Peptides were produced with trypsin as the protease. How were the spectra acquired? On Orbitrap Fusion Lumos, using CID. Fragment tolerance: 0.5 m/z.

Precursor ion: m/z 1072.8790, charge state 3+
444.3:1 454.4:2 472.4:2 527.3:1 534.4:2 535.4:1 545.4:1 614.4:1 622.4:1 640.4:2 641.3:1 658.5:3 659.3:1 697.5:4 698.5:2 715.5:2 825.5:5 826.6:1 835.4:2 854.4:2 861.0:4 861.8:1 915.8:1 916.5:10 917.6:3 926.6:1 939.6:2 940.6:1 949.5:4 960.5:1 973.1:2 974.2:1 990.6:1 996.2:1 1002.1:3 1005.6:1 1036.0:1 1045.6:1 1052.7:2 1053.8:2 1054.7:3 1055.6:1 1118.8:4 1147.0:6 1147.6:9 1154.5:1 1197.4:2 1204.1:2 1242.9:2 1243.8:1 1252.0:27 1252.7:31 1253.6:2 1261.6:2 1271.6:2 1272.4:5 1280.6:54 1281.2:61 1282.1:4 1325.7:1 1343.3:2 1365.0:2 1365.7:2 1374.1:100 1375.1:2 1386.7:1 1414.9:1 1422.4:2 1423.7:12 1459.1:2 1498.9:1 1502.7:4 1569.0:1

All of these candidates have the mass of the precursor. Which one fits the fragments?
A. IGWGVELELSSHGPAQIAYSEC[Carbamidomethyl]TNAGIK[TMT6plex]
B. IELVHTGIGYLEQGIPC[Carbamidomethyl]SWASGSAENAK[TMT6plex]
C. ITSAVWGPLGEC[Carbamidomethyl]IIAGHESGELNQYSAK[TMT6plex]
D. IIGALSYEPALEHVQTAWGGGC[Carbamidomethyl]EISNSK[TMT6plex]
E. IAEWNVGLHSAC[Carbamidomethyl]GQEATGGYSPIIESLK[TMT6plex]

Option C: ITSAVWGPLGEC[Carbamidomethyl]IIAGHESGELNQYSAK[TMT6plex]. For the b and y ions, the match counts are 4 for A, 4 for B, 19 for C, 5 for D and 8 for E.

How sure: 99%
Ions assigned: 472.4 (b5), 534.4 (y3), 658.5 (b6), 659.3 (b6 isotope), 715.5 (b7), 825.5 (y5), 826.6 (y5 isotope), 939.6 (y6), 940.6 (y6 isotope), 1252.0 (y21 2+ or b24-H2O 2+), 1280.6 (y22 2+)